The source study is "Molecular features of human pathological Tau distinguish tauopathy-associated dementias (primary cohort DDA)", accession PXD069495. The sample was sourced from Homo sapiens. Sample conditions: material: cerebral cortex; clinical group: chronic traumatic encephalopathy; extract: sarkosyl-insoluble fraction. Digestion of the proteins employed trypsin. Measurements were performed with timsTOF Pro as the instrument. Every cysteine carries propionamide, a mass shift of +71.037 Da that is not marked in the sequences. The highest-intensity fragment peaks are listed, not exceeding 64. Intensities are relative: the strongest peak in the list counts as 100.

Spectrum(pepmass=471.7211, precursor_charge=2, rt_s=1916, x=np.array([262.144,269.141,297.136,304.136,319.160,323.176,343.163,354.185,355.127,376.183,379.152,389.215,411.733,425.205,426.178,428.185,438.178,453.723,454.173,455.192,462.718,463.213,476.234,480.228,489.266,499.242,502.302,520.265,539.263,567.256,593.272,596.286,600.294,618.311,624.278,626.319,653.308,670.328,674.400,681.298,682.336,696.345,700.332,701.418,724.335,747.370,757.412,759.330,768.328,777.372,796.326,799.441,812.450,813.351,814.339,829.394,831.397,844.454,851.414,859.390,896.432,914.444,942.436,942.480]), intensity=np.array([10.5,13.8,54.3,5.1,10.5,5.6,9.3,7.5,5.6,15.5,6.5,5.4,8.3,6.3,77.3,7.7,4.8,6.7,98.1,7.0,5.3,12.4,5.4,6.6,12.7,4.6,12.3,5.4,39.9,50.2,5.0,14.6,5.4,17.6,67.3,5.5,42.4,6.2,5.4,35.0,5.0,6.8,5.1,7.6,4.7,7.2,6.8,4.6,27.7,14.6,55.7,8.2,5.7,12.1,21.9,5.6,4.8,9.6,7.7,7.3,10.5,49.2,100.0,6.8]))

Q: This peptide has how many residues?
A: 9 residues long.

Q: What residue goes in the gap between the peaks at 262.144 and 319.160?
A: The separation is 57.016, consistent with glycine (G) at residue mass 57.021.

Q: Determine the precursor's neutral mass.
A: Neutral mass = 2 × (m/z − 1.00728) = 941.428 Da.

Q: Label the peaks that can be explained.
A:
262.144: y2+
319.160: y3+
376.183: y4+
814.339: y8+
567.256: b5+
624.278: b6+
681.298: b7+
796.326: b8+
539.263: a5+
596.286: a6+
653.308: a7+
768.328: a8+
462.718: precursor-H2O++
942.436: precursor+

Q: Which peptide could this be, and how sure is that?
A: KHEDGGGDK 85%

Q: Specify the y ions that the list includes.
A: y2, y3, y4 and y8.

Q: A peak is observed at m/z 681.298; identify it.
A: At m/z 681.298 the ion is b7+, which denotes the first 7 residues (KHEDGGG), charge 1+.

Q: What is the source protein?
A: Sperm-associated antigen 1 (SPAG1, Q07617), residues 357 to 365.